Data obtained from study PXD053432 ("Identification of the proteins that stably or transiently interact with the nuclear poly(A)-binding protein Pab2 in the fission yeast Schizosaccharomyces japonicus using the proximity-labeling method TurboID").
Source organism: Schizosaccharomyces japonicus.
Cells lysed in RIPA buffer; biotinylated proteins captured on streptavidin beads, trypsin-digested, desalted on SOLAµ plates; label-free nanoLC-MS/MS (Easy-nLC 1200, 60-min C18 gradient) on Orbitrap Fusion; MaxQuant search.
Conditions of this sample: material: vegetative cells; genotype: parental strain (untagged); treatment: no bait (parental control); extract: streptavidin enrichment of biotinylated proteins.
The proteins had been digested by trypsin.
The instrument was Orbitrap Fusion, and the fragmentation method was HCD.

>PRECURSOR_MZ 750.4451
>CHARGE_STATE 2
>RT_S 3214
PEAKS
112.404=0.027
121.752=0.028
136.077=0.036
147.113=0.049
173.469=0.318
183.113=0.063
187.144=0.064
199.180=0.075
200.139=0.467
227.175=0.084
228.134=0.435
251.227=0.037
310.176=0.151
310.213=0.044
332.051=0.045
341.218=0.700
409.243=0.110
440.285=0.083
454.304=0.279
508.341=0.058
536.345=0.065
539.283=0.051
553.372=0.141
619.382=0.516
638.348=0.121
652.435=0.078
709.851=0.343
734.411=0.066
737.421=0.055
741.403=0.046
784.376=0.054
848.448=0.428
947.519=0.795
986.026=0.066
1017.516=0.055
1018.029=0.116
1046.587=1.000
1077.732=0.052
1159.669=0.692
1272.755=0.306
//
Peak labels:
147.11  y(1) +K
310.18  y(2) +Y
409.24  y(3) +V
619.38  y(5) +PI
734.41  y(6) +D
848.45  y(7) +N
947.52  y(8) +V
1046.59  y(9) +V
1159.67  y(10) +L
1272.76  y(11) +L
228.13  b(2) +NI
341.22  b(3) +L
454.30  b(4) +L
553.37  b(5) +V
652.44  b(6) +V
536.35  b(5)-NH3
200.14  a(2)
199.18  internal-IL-CO
227.18  internal-IL
310.21  internal-PIV
136.08  immonium Y
Best candidate: NILLVVNDPIVYK
Certainty: 0.99
Modified residues: none | Calculated monoisotopic mass: 1498.8759 Da | Error: -0.2 ppm | Cleavages seen: 10 of 12 | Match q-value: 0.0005 | Protein: Nascent polypeptide-associated complex subunit alpha (egd2, B6JYI0) | Residues: 49-61 | Species: Schizosaccharomyces japonicus | Measured neutral mass: 1498.876 Da